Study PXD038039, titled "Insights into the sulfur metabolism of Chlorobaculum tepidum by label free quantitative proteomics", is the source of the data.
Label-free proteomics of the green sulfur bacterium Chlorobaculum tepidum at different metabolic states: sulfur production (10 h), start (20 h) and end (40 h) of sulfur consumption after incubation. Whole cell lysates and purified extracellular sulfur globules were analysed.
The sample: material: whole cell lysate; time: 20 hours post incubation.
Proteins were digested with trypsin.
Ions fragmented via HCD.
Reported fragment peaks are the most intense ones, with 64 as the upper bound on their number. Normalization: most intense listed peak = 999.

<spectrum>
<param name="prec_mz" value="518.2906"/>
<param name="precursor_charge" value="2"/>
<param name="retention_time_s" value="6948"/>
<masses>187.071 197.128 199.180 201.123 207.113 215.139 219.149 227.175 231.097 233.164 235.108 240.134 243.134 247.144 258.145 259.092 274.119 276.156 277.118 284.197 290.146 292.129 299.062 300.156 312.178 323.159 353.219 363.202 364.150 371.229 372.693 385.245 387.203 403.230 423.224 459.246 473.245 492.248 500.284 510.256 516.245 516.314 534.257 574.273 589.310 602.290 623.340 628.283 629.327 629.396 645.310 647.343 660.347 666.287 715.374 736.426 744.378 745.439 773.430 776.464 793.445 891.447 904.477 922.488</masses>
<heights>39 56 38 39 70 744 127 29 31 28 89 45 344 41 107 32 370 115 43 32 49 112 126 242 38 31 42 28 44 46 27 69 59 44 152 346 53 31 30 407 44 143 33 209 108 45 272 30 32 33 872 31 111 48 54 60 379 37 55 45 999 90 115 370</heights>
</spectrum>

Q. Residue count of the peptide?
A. It has 9 residues.

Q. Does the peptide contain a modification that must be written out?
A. None to report.

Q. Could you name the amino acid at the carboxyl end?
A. Lysine (K)

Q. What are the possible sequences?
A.
  LEGLISFEK [0.99]

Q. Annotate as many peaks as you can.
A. int. EG at 187.071, int. LI-CO at 199.180, int. IS at 201.123, int. SF-CO at 207.113, a2 at 215.139, int. LI at 227.175, int. SF at 235.108, b2 at 243.134, y2-H2O at 258.145, y2 at 276.156, int. FE at 277.118, int. GLI at 284.197, b3 at 300.156, int. SFE at 364.150, int. GLIS at 371.229, y3 at 423.224, y4-H2O at 492.248, y4 at 510.256, y5 at 623.340, y6 at 736.426, y7 at 793.445, y8-H2O at 904.477, y8 at 922.488

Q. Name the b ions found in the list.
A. b2 and b3.

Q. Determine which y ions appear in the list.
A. y2, y3, y4, y5, y6, y7 and y8.

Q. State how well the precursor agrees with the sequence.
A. With a calculated m/z of 518.2897, the error comes to +1.8 ppm.